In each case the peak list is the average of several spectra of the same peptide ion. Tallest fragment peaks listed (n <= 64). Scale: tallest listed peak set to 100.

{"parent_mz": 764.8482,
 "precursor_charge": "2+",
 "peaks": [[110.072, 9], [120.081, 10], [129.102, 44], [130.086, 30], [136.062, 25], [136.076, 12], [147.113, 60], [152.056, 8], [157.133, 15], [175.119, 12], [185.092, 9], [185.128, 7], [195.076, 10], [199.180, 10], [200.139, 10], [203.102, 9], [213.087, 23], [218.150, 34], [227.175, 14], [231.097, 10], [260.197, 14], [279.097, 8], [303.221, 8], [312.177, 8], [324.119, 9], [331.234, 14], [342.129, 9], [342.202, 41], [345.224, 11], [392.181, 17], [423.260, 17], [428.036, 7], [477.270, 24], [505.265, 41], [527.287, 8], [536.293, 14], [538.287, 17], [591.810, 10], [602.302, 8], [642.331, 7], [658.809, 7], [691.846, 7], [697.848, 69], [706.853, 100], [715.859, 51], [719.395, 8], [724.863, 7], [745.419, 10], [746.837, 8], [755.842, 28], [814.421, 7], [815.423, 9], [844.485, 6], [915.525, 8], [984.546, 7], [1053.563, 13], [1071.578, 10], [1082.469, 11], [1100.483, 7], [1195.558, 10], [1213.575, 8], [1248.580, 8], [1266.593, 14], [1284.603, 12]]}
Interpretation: ETESS[Phospho]AVREELAK (prob. 55%) / ETES[Phospho]SAVREELAK (prob. 45%)
Too few site-determining ions to place the modification firmly.
Protein: UvrABC system protein A (uvrA, P0A698)
Marked peaks for the leading candidate: 147.113 = y1 | 218.150 = y2 | 331.234 = y3 | 745.419 = y6 | 844.485 = y7 | 915.525 = y8 | 231.097 = b2 | 129.102 = y1-H2O | 130.086 = y1-NH3 | 200.139 = y2-H2O | 984.546 = y9-H3PO4 | 1071.578 = y10-H3PO4 | 536.293 = y10-H3PO4²⁺ | 213.087 = b2-H2O | 342.129 = b3-H2O | 1100.483 = b10-H3PO4 | 1213.575 = b11-H3PO4 | 1284.603 = b12-H3PO4 | 203.102 = a2 | 715.859 = parent-H3PO4²⁺ | 755.842 = parent-H2O²⁺

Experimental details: This sample is of Escherichia coli origin. Peptide fragmentation: HCD.